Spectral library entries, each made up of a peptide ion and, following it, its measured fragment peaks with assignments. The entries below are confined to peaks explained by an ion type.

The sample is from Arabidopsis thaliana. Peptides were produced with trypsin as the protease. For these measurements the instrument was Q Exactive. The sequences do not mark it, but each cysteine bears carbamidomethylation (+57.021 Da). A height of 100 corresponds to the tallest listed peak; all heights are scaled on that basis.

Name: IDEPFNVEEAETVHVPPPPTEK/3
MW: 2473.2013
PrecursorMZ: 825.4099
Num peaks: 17
474.252 4 y4
571.316 14 y5
587.283 2 int. PFNVE
619.308 2 int. PPPPTE
668.370 14 y6
747.404 4 y7-H2O
765.416 100 y7
830.421 21 y15²⁺
864.480 8 y8
879.957 8 y16²⁺
895.419 11 b16-NH3²⁺
936.974 13 y17²⁺
1001.534 9 y9
1010.500 7 y18²⁺
1040.515 12 b19-H2O²⁺
1059.037 19 y19²⁺
1100.603 4 y10
ID confidence: confident, 99%

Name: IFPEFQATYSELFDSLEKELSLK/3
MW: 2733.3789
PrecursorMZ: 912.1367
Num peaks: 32
347.224 5 y3
374.173 12 int. FPE
502.234 9 int. PEFQ
523.806 7 y9²⁺
573.266 7 int. PEFQA
589.357 4 y5
674.317 4 int. PEFQAT
711.399 6 y12²⁺
717.458 6 y6
775.917 3 y13²⁺
819.434 7 y14²⁺
825.419 84 y21³⁺
846.491 14 y7
900.966 15 y15²⁺
951.493 26 y16²⁺
959.576 5 y8
987.017 42 y17²⁺
1042.531 22 y18-NH3²⁺
1046.608 24 y9
1051.041 25 y18²⁺
1124.577 82 y19²⁺
1161.640 36 y10
1166.540 6 b10-H2O
1189.097 31 y20²⁺
1228.609 12 y21-H2O²⁺
1237.625 100 y21²⁺
1308.709 46 y11
1421.791 24 y12
1637.864 47 y14
1800.932 44 y15
1901.952 26 y16
1973.022 30 y17
ID confidence: confident, 99%